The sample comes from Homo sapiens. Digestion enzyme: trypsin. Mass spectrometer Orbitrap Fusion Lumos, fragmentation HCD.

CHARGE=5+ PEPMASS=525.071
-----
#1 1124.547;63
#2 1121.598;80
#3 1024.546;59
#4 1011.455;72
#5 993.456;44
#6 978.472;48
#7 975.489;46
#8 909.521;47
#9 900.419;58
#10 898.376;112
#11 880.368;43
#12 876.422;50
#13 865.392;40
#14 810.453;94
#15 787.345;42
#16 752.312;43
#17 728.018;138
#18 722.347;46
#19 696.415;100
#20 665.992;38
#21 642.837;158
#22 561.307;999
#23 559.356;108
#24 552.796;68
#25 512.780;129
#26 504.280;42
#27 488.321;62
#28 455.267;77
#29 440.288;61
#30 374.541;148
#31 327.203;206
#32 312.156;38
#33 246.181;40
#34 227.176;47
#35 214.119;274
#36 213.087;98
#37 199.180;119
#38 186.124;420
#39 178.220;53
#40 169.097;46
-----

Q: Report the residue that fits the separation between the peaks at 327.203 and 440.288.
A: Subtraction gives 113.085, which matches the residue mass of leucine or isoleucine (L/I) (113.084).

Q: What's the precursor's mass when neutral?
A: Neutral mass = 5 × (m/z − 1.00728) = 2620.319 Da.

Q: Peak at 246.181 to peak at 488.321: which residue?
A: The gap amounts to 242.140; the matching residue is lysine (K) with a diglycine remnant of ubiquitin at residue mass 242.138.

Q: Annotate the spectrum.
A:
ion	m/z
a2	186.124
internal-II-28	199.180
internal-PD	213.087
b2	214.119
internal-II	227.176
y2	246.181
internal-PDV	312.156
b3	327.203
y9^3	374.541
b4	440.288
y7^2	455.267
y3	488.321
y8^2	512.780
y9-17^2	552.796
y4	559.356
y9^2	561.307
y10^2	642.837
y17^3	665.992
y5	696.415
y18^3	728.018
y6	810.453
y7	909.521
y8	1024.546
y9	1121.598

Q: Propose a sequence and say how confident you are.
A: NVIIWGNHSSTQYPDVNHAK[GG]VK
Confidence: 99%
Also possible: none in contention

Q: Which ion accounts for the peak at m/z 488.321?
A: That peak, m/z 488.321, is y3: the last 3 residues (KVK), charge 1+.

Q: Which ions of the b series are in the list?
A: b2, b3 and b4.

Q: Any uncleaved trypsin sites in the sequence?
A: None.